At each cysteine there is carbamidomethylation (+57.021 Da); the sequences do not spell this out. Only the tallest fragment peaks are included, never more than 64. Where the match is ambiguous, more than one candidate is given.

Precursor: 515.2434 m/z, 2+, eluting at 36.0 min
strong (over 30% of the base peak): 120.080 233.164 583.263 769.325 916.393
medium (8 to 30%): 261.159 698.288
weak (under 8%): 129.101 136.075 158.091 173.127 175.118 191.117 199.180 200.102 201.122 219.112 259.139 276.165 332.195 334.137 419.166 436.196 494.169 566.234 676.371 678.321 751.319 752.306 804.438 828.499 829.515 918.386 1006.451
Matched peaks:
175.12 y1 +R
276.17 y2 +T
436.20 y3 +C
583.26 y4 +F
698.29 y5 +D
769.33 y6 +A
916.39 y7 +F
261.16 b2 +IF
332.20 b3 +A
158.09 y1-NH3
259.14 y2-NH3
419.17 y3-NH3
566.23 y4-NH3
751.32 y6-H2O
752.31 y6-NH3
233.16 a2
191.12 internal-FA-CO
219.11 internal-FA
334.14 internal-FAD
494.17 internal-ADFC
120.08 Imm-F
Candidates: {"IFADFCTR": "99%"}
PTMs: only the fixed ones
Molecular formula: C46H68N12O13S
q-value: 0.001
Protein: Structural maintenance of chromosomes protein 1 (him-1, O01789)
Residues: 792-799

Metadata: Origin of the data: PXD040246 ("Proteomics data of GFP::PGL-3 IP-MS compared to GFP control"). The specimen is from Caenorhabditis elegans. Cleaved with trypsin. Instrument: Orbitrap Exploris 480; fragmentation: HCD.